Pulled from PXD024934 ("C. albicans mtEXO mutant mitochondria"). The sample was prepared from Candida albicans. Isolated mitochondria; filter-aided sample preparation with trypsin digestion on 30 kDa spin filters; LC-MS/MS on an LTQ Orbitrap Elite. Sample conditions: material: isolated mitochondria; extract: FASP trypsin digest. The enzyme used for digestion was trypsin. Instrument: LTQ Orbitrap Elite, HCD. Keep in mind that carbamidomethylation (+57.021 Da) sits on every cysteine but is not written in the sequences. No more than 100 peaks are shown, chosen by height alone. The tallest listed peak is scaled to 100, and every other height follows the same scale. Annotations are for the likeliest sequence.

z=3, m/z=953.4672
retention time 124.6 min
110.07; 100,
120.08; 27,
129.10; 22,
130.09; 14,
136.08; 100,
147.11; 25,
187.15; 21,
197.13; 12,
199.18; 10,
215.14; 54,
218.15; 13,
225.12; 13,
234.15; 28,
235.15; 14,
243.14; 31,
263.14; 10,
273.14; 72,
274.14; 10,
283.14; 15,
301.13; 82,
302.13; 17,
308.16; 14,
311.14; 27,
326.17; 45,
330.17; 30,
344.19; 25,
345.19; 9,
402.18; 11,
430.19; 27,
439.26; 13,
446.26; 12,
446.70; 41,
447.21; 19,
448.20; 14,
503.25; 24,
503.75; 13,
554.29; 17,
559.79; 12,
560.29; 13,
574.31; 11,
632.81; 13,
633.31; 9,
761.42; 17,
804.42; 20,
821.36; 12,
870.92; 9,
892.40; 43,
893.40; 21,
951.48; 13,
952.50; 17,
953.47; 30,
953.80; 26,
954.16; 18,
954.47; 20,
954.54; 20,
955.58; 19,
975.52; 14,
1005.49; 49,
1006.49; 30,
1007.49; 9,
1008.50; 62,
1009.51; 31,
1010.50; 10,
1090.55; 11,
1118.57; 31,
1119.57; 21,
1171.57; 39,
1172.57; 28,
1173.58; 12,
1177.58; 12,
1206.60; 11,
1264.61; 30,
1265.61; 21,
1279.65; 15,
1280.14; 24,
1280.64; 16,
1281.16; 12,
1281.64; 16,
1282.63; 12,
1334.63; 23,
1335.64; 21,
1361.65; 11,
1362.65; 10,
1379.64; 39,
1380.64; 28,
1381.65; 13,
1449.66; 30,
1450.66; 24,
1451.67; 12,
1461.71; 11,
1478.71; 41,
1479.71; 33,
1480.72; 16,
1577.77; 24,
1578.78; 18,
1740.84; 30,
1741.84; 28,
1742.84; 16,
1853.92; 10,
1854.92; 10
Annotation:
  110.07 immonium H
  120.08 immonium F
  129.10 y_1-H2O
  130.09 y_1-NH3
  136.08 immonium Y
  147.11 y_1
  215.14 int. LE-CO
  225.12 int. LE-H2O
  234.15 y_2
  235.15 int. YV-CO
  243.14 int. LE
  263.14 int. YV
  273.14 a_2
  274.14 a_2 isotope
  283.14 int. YF-CO
  301.13 b_2
  302.13 int. VDS
  311.14 int. YF
  402.18 b_7-H2O++
  430.19 b_3-H2O
  446.70 b_8++
  447.21 b_8++ isotope
  448.20 b_3
  503.25 b_9++
  503.75 b_9++ isotope
  559.79 b_10++
  560.29 b_10++ isotope
  632.81 y_11++
  633.31 y_11++ isotope
  761.42 y_6
  821.36 b_7
  870.92 y_15++
  892.40 b_8
  893.40 b_8 isotope
  953.47 prec+++
  953.80 prec+++ isotope
  975.52 y_8
  1005.49 b_9
  1006.49 b_9 isotope
  1007.49 b_9 2nd isotope
  1118.57 b_10
  1119.57 b_10 isotope
  1177.58 y_10
  1264.61 y_11
  1265.61 y_11 isotope
  1279.65 y_23++
  1280.14 y_23++ isotope
  1280.64 y_23++ 2nd isotope
  1281.64 b_11
  1282.63 b_11 isotope
  1379.64 y_12
  1380.64 y_12 isotope
  1381.65 y_12 2nd isotope
  1478.71 y_13
  1479.71 y_13 isotope
  1480.72 y_13 2nd isotope
  1577.77 y_14
  1578.78 y_14 isotope
  1740.84 y_15
  1741.84 y_15 isotope
  1742.84 y_15 2nd isotope
  1853.92 y_16
  1854.92 y_16 isotope
Top candidate: HYFTGTNALIYVVDSSDVDRLEESK (0.99)
Modifications: none
Calculated monoisotopic mass: 2857.3770 Da
Error: +1.0 ppm
Share of listed intensity explained: 69%
Backbone bonds with an ion: 15 of 24
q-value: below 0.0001
Source protein: Arf3p (ARF3, A0A1D8PJ64)
Organism: Candida albicans
Observed mass: 2857.380 Da
Stretches of unproven order: H1-Y2, T4-N7, S16-D17, V18-D19, R20-E23